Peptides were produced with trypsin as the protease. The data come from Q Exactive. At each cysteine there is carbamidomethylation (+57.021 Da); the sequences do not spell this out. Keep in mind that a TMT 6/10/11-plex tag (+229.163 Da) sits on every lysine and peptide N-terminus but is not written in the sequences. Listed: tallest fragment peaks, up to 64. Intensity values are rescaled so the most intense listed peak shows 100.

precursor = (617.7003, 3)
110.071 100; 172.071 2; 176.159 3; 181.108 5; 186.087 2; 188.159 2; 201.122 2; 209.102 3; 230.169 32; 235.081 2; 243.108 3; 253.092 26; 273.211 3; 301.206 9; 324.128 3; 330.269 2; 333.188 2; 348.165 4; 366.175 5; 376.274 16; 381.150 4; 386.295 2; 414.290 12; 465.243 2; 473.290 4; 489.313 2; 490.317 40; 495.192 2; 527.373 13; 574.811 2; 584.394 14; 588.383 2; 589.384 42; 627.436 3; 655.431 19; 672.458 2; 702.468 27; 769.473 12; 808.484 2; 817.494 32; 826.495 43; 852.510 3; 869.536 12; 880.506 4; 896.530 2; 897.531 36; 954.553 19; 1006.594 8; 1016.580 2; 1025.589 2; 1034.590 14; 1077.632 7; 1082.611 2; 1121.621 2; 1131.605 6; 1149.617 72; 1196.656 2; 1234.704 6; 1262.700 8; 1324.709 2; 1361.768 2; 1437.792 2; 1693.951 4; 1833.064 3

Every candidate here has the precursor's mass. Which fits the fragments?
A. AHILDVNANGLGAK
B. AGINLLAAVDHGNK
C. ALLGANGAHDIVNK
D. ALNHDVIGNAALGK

C

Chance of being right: 0.99
Fragment assignments:
imm. H: 110.071
int NG: 172.071
int AH-CO: 181.108
int AN: 186.087
int AH: 209.102
whole tag: 230.169
int GAN: 243.108
int HD: 253.092
a1: 273.211
b1: 301.206
int AHD: 324.128
int HDI: 366.175
y1: 376.274
int GAHD: 381.150
a2: 386.295
b2: 414.290
int HDIV: 465.243
y2-NH3: 473.290
y2: 490.317
b3: 527.373
b4: 584.394
y3: 589.384
a5: 627.436
b5: 655.431
y4: 702.468
b6: 769.473
b7-H2O: 808.484
y5: 817.494
b7: 826.495
a8: 869.536
b8-NH3: 880.506
b8: 897.531
y6: 954.553
a9: 1006.594
b9-H2O: 1016.580
y7: 1025.589
b9: 1034.590
y8: 1082.611
a10: 1121.621
b10-H2O: 1131.605
b10: 1149.617
y9: 1196.656
a11: 1234.704
b11: 1262.700
y11: 1324.709
b12: 1361.768
y12: 1437.792